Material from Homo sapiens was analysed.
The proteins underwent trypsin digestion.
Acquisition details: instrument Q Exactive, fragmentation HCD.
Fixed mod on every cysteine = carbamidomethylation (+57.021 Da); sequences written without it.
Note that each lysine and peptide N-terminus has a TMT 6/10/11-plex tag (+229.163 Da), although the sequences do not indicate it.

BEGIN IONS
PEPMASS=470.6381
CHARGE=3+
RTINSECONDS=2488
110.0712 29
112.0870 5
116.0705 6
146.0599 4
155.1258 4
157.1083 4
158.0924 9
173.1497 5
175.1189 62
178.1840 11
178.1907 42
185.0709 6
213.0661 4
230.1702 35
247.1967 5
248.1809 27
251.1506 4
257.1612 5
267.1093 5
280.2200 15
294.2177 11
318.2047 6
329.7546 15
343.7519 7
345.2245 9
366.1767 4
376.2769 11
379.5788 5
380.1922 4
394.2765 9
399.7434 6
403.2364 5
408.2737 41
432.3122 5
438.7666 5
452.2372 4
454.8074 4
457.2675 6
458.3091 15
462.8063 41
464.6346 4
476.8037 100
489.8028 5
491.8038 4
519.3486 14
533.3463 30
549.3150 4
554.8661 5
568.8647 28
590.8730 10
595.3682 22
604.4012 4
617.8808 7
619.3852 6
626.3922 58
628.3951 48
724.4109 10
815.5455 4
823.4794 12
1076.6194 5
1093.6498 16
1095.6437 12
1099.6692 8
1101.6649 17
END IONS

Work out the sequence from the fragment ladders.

The neutral mass calculated from the precursor m/z 470.6381 and charge 3+ is 1408.892 Da.

Start at 19.018 (water plus a proton) and follow the y series from the C-terminus:
y1 175.1189: +156.1011 = R
y3 345.2245: +170.1056 = a gap that fits A + V, or G + L/I (order open)
y4 458.3091: +113.0846 = L/I
y5 595.3682: +137.0591 = H
y6 724.4109: +129.0427 = E
y7 823.4794: +99.0685 = V
Delta (MH+ - last y): 586.42 = K(+229.16) with the terminal +229.16

Sequence with mass gaps: KVEHL<gap 170.1056>R. L stands for leucine or isoleucine, which have the same mass.

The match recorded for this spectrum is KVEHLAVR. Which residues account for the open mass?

AV weighs 170.106, for the gap of 170.1056.
Total: 1408.892 Da calculated, 1408.892 Da from the precursor.

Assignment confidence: confident
Assigned peaks:
476.8037  b4(2+)
175.1189  y1
408.2737  b3(2+)
230.1702  whole tag
533.3463  b5(2+)
110.0712  immonium H
568.8647  b6(2+)
595.3682  y5
458.3091  y4
823.4794  y7
294.2177  b1(2+)
724.4109  y6
158.0924  y1-NH3
345.2245  y3
343.7519  b2(2+)
403.2364  y7-H2O(2+)
267.1093  internal EH
112.0870  immonium R-NH3
257.1612  y2-NH3
157.1083  y1-H2O
380.1922  internal EHL
815.5455  b3
251.1506  internal HL
464.6346  precursor-H2O(3+)
366.1767  internal VEH